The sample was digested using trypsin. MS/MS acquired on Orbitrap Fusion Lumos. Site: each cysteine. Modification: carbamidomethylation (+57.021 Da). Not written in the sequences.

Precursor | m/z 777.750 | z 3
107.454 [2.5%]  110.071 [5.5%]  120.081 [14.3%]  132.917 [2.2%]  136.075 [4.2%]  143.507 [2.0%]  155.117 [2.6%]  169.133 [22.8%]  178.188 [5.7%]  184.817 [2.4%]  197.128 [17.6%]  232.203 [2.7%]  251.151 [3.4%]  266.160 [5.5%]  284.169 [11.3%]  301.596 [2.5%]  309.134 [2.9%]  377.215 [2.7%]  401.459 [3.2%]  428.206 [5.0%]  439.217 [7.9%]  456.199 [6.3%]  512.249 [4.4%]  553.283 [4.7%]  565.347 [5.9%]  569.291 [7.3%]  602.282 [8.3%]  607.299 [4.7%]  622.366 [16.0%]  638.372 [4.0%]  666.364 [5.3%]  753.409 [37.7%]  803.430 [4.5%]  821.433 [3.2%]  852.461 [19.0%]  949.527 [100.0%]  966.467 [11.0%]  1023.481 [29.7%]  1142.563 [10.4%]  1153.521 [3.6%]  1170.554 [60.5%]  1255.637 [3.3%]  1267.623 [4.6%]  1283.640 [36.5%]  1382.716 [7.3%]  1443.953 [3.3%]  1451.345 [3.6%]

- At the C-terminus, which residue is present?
  Lysine, K.

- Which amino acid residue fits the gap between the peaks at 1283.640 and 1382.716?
  Spacing 99.076 -> valine (V), residue mass 99.068.

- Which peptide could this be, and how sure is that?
  (pyro)-QLVDYIHNGFLVPVMGPALHK (confidence 0.99)

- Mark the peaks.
  110.071 → imm. H
120.081 → imm. F
136.075 → imm. Y
197.128 → a2
251.151 → int IH
266.160 → y2-H2O
284.169 → y2
439.217 → b4
456.199 → int HNGF
512.249 → b9++
553.283 → int PVMGPA
565.347 → y5
602.282 → b5
622.366 → y6
753.409 → y7
852.461 → y8
949.527 → y9
966.467 → b8
1023.481 → b9
1142.563 → a10
1153.521 → b10-NH3
1170.554 → b10
1255.637 → a11
1283.640 → b11
1382.716 → b12

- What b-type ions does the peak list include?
  b4, b5, b8, b9, b10, b11 and b12.